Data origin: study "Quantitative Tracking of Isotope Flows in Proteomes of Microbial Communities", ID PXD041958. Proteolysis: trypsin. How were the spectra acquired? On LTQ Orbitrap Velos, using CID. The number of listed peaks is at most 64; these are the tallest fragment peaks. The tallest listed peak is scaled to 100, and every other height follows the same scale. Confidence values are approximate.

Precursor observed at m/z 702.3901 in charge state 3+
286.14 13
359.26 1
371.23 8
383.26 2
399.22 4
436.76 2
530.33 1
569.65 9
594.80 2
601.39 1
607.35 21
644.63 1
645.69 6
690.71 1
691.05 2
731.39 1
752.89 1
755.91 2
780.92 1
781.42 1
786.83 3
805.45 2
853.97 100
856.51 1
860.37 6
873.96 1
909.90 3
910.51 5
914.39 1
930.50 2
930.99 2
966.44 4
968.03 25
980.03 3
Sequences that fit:
* GIDIPVTHALTDRDLEIVK (firm)
PTMs: none
Molecular formula: C93H157N25O30
Bond coverage: 10 of 18
Peak annotations: 286.14 b3; 359.26 y3; 371.23 a4; 399.22 b4; 436.76 y7++; 601.39 y5; 607.35 y16+++; 645.69 y17+++; 752.89 b14++; 755.91 y13++; 805.45 y14++; 853.97 y15++; 873.96 b16++; 910.51 y16++; 930.50 b17++; 930.99 b17++ iso1; 968.03 y17++; 980.03 b18++